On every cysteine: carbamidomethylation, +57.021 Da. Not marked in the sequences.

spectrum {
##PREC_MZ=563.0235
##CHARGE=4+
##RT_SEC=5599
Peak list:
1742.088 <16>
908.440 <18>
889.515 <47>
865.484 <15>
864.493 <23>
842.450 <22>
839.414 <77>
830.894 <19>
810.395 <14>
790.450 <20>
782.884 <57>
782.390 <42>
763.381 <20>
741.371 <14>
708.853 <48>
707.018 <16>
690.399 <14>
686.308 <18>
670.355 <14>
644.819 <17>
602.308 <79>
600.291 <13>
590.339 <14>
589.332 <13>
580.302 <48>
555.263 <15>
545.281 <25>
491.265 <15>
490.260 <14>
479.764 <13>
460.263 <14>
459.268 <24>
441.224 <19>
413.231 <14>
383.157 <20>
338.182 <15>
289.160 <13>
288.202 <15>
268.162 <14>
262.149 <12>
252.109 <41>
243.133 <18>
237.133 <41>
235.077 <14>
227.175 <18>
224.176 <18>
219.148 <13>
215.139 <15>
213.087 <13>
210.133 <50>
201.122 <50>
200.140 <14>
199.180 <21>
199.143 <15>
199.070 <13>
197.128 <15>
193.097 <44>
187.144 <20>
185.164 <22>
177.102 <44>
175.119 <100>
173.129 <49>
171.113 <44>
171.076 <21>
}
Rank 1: MGFVHNFQESNSLRPVACR
Reliability: 90%
Lower-ranked matches: n/a
Mods: only the fixed ones
Elemental formula: C96H149N31O28S2
Cleavages seen: 8 of 18
Protein's organism: Mus musculus
Measured neutral mass: 2248.065 Da
Residues the ladder does not order: M1-H5, S10-N11, S12-R14, P15-C18
Assignments:
* 175.12 = y1
* 441.22 = int. GFVH
* 479.76 = y8^2
* 580.30 = y10^2
* 602.31 = y5
* 644.82 = y11^2
* 686.31 = b6
* 708.85 = y12^2
* 782.39 = y13^2
* 830.89 = y14-NH3^2
* 839.41 = y14^2

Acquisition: The sample was taken from Mus musculus. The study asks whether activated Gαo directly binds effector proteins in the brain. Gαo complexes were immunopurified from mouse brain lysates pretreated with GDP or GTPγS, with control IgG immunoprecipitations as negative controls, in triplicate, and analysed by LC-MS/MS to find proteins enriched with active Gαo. The sample: material: whole brain lysate immunoprecipitate; treatment: anti-Gαo IP, GTPγS; dose: 100 µM nucleotide; extract: gel plug in-gel tryptic digest. The proteins were cleaved with trypsin. Measurements were performed with Q Exactive Plus as the instrument.